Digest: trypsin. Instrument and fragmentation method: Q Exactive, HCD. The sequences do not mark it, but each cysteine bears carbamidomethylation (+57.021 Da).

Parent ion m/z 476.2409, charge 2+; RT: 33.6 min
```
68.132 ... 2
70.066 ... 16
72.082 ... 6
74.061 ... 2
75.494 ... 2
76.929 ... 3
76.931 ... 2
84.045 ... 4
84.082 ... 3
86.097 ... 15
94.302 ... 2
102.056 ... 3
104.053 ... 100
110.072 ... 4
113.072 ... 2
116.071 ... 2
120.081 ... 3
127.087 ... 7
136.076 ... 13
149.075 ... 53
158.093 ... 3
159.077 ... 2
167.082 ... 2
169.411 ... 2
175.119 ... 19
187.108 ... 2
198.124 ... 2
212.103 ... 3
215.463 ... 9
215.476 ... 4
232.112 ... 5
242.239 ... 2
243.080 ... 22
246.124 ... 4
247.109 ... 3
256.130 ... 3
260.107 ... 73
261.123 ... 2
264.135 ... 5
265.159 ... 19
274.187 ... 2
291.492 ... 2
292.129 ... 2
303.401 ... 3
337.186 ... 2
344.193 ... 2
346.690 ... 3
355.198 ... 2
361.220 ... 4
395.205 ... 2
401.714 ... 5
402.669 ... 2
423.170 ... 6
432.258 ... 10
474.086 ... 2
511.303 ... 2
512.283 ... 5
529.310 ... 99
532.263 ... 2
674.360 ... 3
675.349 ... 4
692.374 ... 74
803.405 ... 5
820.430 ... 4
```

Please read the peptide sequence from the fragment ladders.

Precursor m/z 476.2409, charge 2+, neutral mass 950.467 Da.

y-ion ladder, read starting at the C-terminus, from H2O plus a proton (19.018):
y1 175.119: +156.101 = R
y2 274.187: +99.068 = V
y3 361.220: +87.033 = S
y4 432.258: +71.038 = A
y5 529.310: +97.052 = P
y6 692.374: +163.064 = Y
y7 820.430: +128.056 = Q
Step from the last y ion to MH+: 131.04 = M

b ions, from the N-terminus, starting at a proton (1.007):
b2 260.107: +259.100 = a gap consistent with C(+57.02) + V, or M + Q
b3 423.170: +163.063 = Y

matched_peptide = MQYPASVR; calculated_mass = 950.464 Da.

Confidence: 99%
Fragment matches:
104.05 → Imm-M
529.31 → y5
692.37 → y6
260.11 → b2
243.08 → b2-NH3
175.12 → y1
265.16 → y5++
70.07 → Imm-P
136.08 → Imm-Y
432.26 → y4
72.08 → Imm-V
423.17 → b3
264.14 → int QY-CO
803.41 → y7-NH3
401.71 → y7-H2O++
232.11 → a2
512.28 → y5-NH3
820.43 → y7
84.05 → Imm-Q-NH3
675.35 → y6-NH3
361.22 → y3
256.13 → int PAS
346.69 → y6++
674.36 → y6-H2O
158.09 → y1-NH3
355.20 → int PASV
511.30 → y5-H2O
274.19 → y2
344.19 → y3-NH3
292.13 → int QY
187.11 → int SV
261.12 → int YP
159.08 → int AS